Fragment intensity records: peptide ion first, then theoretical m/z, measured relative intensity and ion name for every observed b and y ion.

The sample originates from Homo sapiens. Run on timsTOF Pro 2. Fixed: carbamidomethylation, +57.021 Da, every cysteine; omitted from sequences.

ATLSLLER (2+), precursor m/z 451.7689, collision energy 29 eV
304.162,393 [y2]
417.246,1921 [y3]
530.330,4280 [y4]
617.362,10000 [y5]
730.446,7949 [y6]
831.493,4629 [y7]

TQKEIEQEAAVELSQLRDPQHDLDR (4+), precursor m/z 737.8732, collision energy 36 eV
358.208,3838 [b3]
403.230,2424 [y3]
429.222,5151 [b7++]
440.717,4092 [y7++]
487.251,5000 [b4]
493.743,6719 [b8++]
518.257,5454 [y4]
529.262,4395 [b9++]
564.780,6113 [b10++]
576.281,8486 [y9++]
600.335,2930 [b5]
614.314,3940 [b11++]
632.823,4192 [y10++]
655.316,1919 [y5]
678.836,2727 [b12++]
696.853,2827 [y11++]
729.378,6113 [b6]
735.378,5806 [b13++]
740.369,4646 [y12++]
783.374,2273 [y6]
796.911,4849 [y13++]
842.923,1515 [b15++]
857.436,4495 [b7]
861.432,10000 [y14++]
880.427,1919 [y7]
899.465,2930 [b16++]
910.966,7021 [y15++]
946.485,4546 [y16++]
982.003,3081 [y17++]
986.479,4041 [b8]
995.454,3333 [y8]
1035.029,3838 [b18++]
1046.525,3232 [y18++]
1057.516,2981 [b9]
1083.556,2070 [b19++]
1128.553,6113 [b10]
1147.585,6211 [b20++]
1175.075,3232 [y20++]
1356.664,454 [b12]

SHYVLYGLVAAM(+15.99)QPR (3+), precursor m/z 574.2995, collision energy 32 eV
225.098,4248 [b2]
272.172,5752 [y2]
309.655,6079 [y5++]
388.162,4443 [b3]
394.708,7515 [y7++]
400.230,5229 [y3]
410.703,10000 [b7++]
487.230,1896 [b4]
516.779,5620 [b9++]
547.266,4968 [y4]
552.298,6602 [b10++]
600.314,4182 [b5]
618.303,4053 [y5]
689.340,4380 [y6]
763.377,5752 [b6]
788.408,5688 [y7]
820.399,3987 [b7]
901.492,588 [y8]
933.483,1503 [b8]
1032.551,4771 [b9]

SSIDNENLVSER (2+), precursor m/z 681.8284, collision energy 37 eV
391.194,3975 [y3]
403.182,4487 [b4]
490.262,4680 [y4]
603.346,5322 [y5]
717.389,5000 [y6]
846.432,4294 [y7]
960.474,10000 [y8]
972.463,3269 [b9]
1075.501,4807 [y9]
1188.585,2949 [y10]